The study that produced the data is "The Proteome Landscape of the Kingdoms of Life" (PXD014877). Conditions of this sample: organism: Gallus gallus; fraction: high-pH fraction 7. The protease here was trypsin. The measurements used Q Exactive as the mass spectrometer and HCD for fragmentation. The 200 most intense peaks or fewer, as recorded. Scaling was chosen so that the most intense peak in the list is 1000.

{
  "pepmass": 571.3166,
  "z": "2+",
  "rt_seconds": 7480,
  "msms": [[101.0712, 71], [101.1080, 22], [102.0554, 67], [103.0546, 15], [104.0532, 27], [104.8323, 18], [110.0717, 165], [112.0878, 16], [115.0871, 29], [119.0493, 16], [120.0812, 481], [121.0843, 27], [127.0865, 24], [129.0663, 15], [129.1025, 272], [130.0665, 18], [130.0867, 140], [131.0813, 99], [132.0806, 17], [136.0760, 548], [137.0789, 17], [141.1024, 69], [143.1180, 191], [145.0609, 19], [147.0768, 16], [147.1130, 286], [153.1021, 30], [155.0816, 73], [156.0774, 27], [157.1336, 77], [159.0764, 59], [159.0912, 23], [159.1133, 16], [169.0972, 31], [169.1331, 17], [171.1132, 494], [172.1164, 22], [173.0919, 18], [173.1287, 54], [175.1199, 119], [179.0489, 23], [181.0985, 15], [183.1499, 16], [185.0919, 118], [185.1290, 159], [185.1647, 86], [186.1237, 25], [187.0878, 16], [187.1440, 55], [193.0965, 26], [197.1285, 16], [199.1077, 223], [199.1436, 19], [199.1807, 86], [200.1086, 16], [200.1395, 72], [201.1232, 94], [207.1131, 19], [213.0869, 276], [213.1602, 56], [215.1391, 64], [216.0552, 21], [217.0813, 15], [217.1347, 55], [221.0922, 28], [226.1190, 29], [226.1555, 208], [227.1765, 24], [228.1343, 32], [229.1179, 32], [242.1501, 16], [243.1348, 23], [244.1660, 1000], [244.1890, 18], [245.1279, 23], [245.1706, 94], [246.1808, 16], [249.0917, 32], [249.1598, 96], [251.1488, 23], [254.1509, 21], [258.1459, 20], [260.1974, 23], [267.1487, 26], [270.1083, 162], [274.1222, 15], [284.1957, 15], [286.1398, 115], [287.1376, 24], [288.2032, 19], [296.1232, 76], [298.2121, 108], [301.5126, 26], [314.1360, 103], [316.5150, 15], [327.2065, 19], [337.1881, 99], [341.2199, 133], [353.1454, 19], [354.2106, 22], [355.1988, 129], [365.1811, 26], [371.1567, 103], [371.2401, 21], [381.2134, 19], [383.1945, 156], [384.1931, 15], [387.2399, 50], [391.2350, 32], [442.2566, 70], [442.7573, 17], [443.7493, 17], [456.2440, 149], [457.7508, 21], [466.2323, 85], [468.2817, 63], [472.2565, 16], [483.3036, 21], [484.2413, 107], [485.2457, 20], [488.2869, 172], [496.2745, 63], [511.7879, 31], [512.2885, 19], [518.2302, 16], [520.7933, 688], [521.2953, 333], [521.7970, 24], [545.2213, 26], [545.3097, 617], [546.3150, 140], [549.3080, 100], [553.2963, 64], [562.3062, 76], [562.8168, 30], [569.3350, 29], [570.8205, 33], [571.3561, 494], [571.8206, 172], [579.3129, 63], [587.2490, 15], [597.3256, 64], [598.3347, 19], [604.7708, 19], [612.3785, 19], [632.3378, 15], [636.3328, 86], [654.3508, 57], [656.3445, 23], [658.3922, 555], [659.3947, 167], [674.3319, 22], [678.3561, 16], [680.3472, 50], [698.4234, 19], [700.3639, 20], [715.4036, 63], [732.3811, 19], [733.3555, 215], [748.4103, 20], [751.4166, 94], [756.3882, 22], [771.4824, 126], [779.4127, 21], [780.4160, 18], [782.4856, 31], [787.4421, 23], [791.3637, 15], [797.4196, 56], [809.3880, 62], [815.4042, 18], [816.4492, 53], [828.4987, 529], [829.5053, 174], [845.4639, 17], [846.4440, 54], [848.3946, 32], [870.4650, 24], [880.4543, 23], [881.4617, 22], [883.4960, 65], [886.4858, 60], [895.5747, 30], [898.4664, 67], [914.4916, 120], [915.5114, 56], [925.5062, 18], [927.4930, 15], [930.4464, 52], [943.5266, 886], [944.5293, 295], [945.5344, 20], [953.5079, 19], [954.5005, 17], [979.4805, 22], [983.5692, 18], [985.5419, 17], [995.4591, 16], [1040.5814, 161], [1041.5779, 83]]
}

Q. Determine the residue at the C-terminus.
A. It is lysine (K).

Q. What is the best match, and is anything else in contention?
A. TPDGLLGPFPK, near certain

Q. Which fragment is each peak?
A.
K immonium 101.1080
F immonium 120.0812
F immonium M+1 121.0843
GP-CO internal 127.0865
y1-H2O+ 129.1025
y1-NH3+ 130.0867
y1+ 147.1130
GP internal 155.0816
a2+ 171.1132
a2+ M+1 172.1164
b2-H2O+ 181.0985
PD-CO internal 185.0919
b2+ 199.1077
LL-CO internal 199.1807
b2+ M+1 200.1086
PD internal 213.0869
PF-CO internal 217.1347
y2-H2O+ 226.1555
LL internal 227.1765
y2+ 244.1660
PF internal 245.1279
y2+ M+1 245.1706
PDG internal 270.1083
GLL internal 284.1957
a3+ 286.1398
b3-H2O+ 296.1232
b3+ 314.1360
GLLG internal 341.2199
b4-H2O+ 353.1454
b4+ 371.1567
PDGL internal 383.1945
y3+ 391.2350
a5+ 456.2440
b5-H2O+ 466.2323
b5+ 484.2413
b5+ M+1 485.2457
y4+ 488.2869
PDGLL internal 496.2745
y10-H2O++ 511.7879
y10-H2O++ M+1 512.2885
y10++ 520.7933
y10++ M+1 521.2953
y10++ M+2 521.7970
y5+ 545.3097
y5+ M+1 546.3150
PDGLLG internal 553.2963
p-H2O++ 562.3062
b6-H2O+ 579.3129
b6+ 597.3256
b6+ M+1 598.3347
b7-H2O+ 636.3328
b7+ 654.3508
y6+ 658.3922
y6+ M+1 659.3947
y7+ 771.4824
y8+ 828.4987
y8+ M+1 829.5053
b9-H2O+ 880.4543
b9-H2O+ M+1 881.4617
b9+ 898.4664
y9+ 943.5266
y9+ M+1 944.5293
y9+ M+2 945.5344
y10+ 1040.5814
y10+ M+1 1041.5779